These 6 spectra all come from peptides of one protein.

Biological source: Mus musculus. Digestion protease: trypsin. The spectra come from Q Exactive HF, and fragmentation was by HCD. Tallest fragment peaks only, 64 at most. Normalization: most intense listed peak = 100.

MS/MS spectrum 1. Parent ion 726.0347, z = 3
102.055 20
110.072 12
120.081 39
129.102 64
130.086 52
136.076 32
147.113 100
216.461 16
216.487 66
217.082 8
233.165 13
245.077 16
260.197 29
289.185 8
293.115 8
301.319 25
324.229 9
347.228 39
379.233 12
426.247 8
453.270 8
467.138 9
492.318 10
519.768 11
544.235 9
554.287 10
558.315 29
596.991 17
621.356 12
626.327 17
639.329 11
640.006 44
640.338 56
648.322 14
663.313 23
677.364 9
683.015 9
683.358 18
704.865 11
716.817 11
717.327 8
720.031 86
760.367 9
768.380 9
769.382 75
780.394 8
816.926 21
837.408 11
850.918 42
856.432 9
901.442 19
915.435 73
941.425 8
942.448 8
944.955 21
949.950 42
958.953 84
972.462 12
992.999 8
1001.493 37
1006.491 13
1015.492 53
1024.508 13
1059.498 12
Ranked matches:
- EEERPQIRGAELEYESLK, probability 99%
Ion assignments:
102.055 a1
129.102 y1-H2O
130.086 y1-NH3
136.076 Imm-Y
147.113 y1
217.082 int ES
260.197 y2
293.115 int EY
347.228 y3
519.768 b8 2+
544.235 b4
596.991 y15 3+
639.329 y5
640.006 y16 3+
640.338 y16 3+ isotope
648.322 b11 2+
683.015 y17 3+
704.865 b12 2+
720.031 precursor-H2O 3+
768.380 y6
769.382 b13 2+
816.926 y14 2+
850.918 b14 2+
915.435 b15 2+
949.950 b16-H2O 2+
958.953 b16 2+
1006.491 b17-H2O 2+
1015.492 b17 2+

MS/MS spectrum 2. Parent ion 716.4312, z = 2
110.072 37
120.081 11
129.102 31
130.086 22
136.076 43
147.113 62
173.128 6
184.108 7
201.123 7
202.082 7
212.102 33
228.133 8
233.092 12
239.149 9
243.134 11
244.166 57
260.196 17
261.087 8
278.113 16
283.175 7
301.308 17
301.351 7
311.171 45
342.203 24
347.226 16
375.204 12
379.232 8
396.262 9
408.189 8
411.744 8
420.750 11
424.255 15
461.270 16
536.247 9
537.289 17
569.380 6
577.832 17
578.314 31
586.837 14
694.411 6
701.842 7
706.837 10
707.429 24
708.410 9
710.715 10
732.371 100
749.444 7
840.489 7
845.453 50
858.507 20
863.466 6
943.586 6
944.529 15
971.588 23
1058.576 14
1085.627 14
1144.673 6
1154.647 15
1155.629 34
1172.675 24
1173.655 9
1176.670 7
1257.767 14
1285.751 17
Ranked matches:
- VRSLLTSTINSIK, probability 99%
Ion assignments:
129.102 y1-H2O
130.086 y1-NH3
147.113 y1
239.149 b2-NH3
260.196 y2
347.226 y3
379.232 b7 2+
420.750 b8-H2O 2+
461.270 y4
569.380 b5
577.832 b11-H2O 2+
578.314 b11-NH3 2+
586.837 b11 2+
707.429 precursor-H2O 2+
840.489 b8-H2O
858.507 b8
863.466 y8
971.588 b9
1085.627 b10
1144.673 a11
1154.647 b11-H2O
1155.629 b11-NH3
1172.675 b11
1176.670 y11
1285.751 b12
Likely co-fragmented peptide: YNPNVLPVQCTGK, charge 2, m/z 716.87; its peaks: b2 278.113, y4 408.189, y5 536.247, y7 732.371, y8 845.453

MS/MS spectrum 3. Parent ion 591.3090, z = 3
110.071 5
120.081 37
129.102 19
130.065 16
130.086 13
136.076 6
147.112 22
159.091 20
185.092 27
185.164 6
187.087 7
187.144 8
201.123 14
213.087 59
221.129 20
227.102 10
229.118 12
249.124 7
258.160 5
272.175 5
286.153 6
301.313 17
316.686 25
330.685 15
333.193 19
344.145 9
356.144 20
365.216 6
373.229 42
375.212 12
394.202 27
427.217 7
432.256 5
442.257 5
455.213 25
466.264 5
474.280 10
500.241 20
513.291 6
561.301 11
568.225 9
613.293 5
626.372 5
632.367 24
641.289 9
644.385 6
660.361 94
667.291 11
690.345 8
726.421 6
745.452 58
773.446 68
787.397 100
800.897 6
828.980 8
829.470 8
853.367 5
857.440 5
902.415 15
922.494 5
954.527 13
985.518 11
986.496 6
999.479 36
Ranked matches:
- FARVWIPDPEEVWK, probability 99%
Ion assignments:
120.081 Imm-F
129.102 y1-H2O
130.086 y1-NH3
147.112 y1
159.091 Imm-W
185.092 int PD-CO
201.123 int EV-CO
213.087 int PD
227.102 int PE
229.118 int EV
258.160 int VW-CO
286.153 int VW
330.685 b5 2+
333.193 y2
356.144 int PEE
375.212 b3
394.202 y6 2+
432.256 y3
442.257 int RVW
455.213 int PEEV
474.280 b4
500.241 y8 2+
513.291 int ARVW
561.301 y4
568.225 int PDPEE
632.367 a5
641.289 int PEEVW
660.361 b5
667.291 int PDPEEV
690.345 y5
745.452 a6
773.446 b6
787.397 y6
902.415 y7
985.518 b8
999.479 y8

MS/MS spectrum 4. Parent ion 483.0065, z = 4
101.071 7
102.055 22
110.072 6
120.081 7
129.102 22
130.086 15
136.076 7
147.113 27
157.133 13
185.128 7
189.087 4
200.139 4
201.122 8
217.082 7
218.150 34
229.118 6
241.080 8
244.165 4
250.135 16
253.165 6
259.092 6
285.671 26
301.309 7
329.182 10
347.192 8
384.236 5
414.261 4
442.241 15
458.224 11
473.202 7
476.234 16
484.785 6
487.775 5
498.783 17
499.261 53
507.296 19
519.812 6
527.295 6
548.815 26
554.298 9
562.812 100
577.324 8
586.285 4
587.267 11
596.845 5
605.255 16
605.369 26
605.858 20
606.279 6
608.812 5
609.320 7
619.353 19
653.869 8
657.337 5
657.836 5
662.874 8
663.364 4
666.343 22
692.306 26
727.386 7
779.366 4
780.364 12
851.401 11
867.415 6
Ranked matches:
- LRNDVERLQLSEEEAK, probability 99%
Ion assignments:
101.071 Imm-Q
102.055 Imm-E
129.102 y1-H2O
130.086 y1-NH3
147.113 y1
189.087 int SE-CO
200.139 y2-H2O
201.122 y2-NH3
217.082 int SE
218.150 y2
229.118 int VE
241.080 int EE-H2O
250.135 b4 2+
253.165 b2-NH3
259.092 int EE
329.182 y3-H2O
347.192 y3
384.236 b3
442.241 b7 2+
458.224 y4-H2O
476.234 y4
498.783 b8 2+
499.261 b4
527.295 int ERLQ
554.298 b9-NH3 2+
562.812 b9 2+
587.267 y5-H2O
619.353 b10 2+
653.869 b11-H2O 2+
657.337 y11-H2O 2+
657.836 y11-NH3 2+
662.874 b11 2+
666.343 y11 2+
692.306 y6

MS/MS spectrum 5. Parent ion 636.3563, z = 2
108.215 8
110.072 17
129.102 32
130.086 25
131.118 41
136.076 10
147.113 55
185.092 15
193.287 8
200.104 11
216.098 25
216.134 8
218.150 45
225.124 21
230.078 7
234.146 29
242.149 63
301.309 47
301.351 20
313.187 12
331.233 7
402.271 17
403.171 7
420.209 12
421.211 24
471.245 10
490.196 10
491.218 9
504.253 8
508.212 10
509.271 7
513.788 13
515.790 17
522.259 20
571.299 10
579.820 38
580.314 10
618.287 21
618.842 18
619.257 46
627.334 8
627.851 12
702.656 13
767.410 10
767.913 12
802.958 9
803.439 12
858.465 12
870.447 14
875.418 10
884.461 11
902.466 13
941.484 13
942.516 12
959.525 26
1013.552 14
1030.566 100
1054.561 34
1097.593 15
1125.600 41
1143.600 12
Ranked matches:
- LQATNARDALAK, probability 99%
Ion assignments:
129.102 y1-H2O
130.086 y1-NH3
147.113 y1
200.104 int QA
216.098 int TN
218.150 y2
225.124 b2-NH3
242.149 b2
313.187 b3
331.233 y3
402.271 y4
471.245 b9 2+
515.790 y10 2+
571.299 y11-NH3 2+
579.820 y11 2+
627.851 precursor-NH3 2+
858.465 y8
870.447 b8
941.484 b9
942.516 y9-NH3
959.525 y9
1013.552 y10-NH3
1030.566 y10
1054.561 b10
1125.600 b11

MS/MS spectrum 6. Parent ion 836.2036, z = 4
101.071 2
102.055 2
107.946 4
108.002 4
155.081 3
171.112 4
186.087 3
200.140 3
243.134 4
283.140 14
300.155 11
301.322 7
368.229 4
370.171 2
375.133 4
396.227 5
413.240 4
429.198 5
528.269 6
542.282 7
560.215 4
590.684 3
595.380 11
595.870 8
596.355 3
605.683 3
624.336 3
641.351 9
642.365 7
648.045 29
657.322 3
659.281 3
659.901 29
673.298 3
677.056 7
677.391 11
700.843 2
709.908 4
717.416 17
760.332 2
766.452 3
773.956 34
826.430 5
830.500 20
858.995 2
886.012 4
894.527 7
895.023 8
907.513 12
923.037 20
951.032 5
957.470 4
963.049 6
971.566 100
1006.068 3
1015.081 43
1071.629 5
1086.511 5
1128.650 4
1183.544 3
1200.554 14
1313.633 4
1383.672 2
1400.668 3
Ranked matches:
- IGELEVGQMENISPGQIIDEPIRPVNIPRK, probability 99%
Ion assignments:
101.071 Imm-Q
102.055 Imm-E
155.081 int PG
171.112 b2
186.087 int GQ
243.134 int EL
283.140 int PGQ
300.155 b3
370.171 int SPGQ
375.133 int MEN
396.227 int PGQI
413.240 b4
429.198 int GELE
542.282 b5
595.380 y10 2+
624.336 int PGQIID
641.351 b6
648.045 y17 3+
659.901 y11 2+
677.056 y18 3+
677.391 y18 3+ isotope
717.416 y12 2+
773.956 y13 2+
826.430 b8
830.500 y14 2+
886.012 y15-NH3 2+
894.527 y15 2+
895.023 y15 2+ isotope
923.037 y16 2+
957.470 b9
963.049 y17-NH3 2+
971.566 y17 2+
1006.068 y18-H2O 2+
1015.081 y18 2+
1071.629 y19 2+
1086.511 b10
1128.650 y20 2+
1200.554 b11
1313.633 b12
1400.668 b13

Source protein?
Unconventional myosin-Va (Myo5a, Q99104).